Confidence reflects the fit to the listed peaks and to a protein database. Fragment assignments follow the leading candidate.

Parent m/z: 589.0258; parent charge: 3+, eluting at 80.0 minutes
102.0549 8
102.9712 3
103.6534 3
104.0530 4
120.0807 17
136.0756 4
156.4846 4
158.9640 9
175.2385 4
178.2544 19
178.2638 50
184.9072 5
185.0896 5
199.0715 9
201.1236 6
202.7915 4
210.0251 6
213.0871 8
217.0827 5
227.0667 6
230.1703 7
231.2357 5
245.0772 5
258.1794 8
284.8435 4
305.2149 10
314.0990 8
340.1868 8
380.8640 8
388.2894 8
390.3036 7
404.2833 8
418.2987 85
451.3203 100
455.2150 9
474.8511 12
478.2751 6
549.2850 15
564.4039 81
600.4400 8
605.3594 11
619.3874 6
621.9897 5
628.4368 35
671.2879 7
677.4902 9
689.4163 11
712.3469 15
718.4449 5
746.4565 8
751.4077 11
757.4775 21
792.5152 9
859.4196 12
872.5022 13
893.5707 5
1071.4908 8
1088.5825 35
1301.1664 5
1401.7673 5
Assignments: y1 +K[TMTpro] 451.3203, y2 +I 564.4039, y3 +I 677.4902, y4 +D 792.5152, y5 +T 893.5707, b1 +[TMTpro]-L 418.2987, b3 +PL 628.4368, b4 +E 757.4775, b5 +D 872.5022, b7 +TD 1088.5825, a1 390.3036, a3 600.4400, int. DT-H2O 199.0715, int. DT 217.0827, int. ED-H2O 227.0667, int. ED 245.0772, int. PLE 340.1868, int. PLED 455.2150, int. PLEDTD 671.2879, immonium E 102.0549, tag ion 305.2149
Proposed peptide: [TMTpro]-LPLEDTDIIK[TMTpro]
Probability correct: 99%
Mods: a TMTpro tag on the N-terminus and a TMTpro tag on K10
Elemental formula: C68[13C]14H139N13[15N]4O24
Theoretical neutral mass: 1764.0530 Da
Mass error: +1.5 ppm
Explained intensity: 58%
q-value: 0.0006
Taxon: Mus musculus
Stretches of unproven order: P2-L3

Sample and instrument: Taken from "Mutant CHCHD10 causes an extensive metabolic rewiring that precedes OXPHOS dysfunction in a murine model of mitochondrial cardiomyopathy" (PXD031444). Organism: Mus musculus. The proteins had been digested by trypsin. The mass spectrometer used was Orbitrap Fusion Lumos, with HCD as the fragmentation method.